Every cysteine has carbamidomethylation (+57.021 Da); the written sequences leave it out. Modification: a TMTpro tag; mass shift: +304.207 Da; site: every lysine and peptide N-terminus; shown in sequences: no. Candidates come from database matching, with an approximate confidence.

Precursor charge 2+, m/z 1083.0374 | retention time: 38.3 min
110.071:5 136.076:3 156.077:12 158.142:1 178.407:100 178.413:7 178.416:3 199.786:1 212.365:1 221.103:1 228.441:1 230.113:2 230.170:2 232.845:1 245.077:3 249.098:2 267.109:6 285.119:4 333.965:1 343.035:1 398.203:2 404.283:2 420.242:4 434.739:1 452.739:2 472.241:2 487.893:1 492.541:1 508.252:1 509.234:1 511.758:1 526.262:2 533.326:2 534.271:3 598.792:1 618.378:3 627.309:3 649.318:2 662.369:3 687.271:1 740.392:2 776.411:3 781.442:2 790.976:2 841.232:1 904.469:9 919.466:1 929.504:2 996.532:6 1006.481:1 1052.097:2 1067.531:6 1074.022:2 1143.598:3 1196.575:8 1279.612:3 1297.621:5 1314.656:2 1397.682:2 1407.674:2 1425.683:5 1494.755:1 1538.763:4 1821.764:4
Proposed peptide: DIENQYETQITQIEH - firm, 99%
Mass error: -0.3 ppm
Explained intensity: 36%
Bonds covered: 14 of 14
Taxon: Homo sapiens
Precursor neutral mass: 2164.060 Da
Cleavage: one end was not made by the enzyme
Labelled peaks:
110.071 5 imm(H)
136.076 3 imm(Y)
156.077 12 y1
158.142 1 unassigned
178.407 100 unassigned
178.413 7 unassigned
178.416 3 unassigned
199.786 1 unassigned
212.365 1 unassigned
221.103 1 unassigned
228.441 1 unassigned
230.113 2 unassigned
230.170 2 unassigned
232.845 1 unassigned
245.077 3 unassigned
249.098 2 unassigned
267.109 6 y2-H2O
285.119 4 y2
333.965 1 unassigned
343.035 1 unassigned
398.203 2 y3
404.283 2 unassigned
420.242 4 b1
434.739 1 unassigned
452.739 2 unassigned
472.241 2 int ETQI
487.893 1 unassigned
492.541 1 unassigned
508.252 1 y4-H2O
509.234 1 y4-NH3
511.758 1 unassigned
526.262 2 y4
533.326 2 b2
534.271 3 unassigned
598.792 1 unassigned
618.378 3 unassigned
627.309 3 y5
649.318 2 unassigned
662.369 3 b3
687.271 1 unassigned
740.392 2 y6
776.411 3 b4
781.442 2 unassigned
790.976 2 unassigned
841.232 1 unassigned
904.469 9 b5
919.466 1 unassigned
929.504 2 unassigned
996.532 6 unassigned
1006.481 1 unassigned
1052.097 2 unassigned
1067.531 6 b6
1074.022 2 unassigned
1143.598 3 unassigned
1196.575 8 b7
1279.612 3 b8-H2O
1297.621 5 b8
1314.656 2 unassigned
1397.682 2 a9
1407.674 2 b9-H2O
1425.683 5 b9
1494.755 1 unassigned
1538.763 4 b10
1821.764 4 unassigned

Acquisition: The origin of the sample is Homo sapiens. Conditions of this sample: strain: HCT116; material: cell lysate; extract: soluble fraction after 48-58 °C heat gradient; multiplexed treatments: water control, O-acetyl-ADP-ribose, ADP-ribose, nicotinamide, NAD, AMP (1 mM each). The protease used was trypsin. Acquisition details: instrument Orbitrap Fusion Lumos, fragmentation HCD.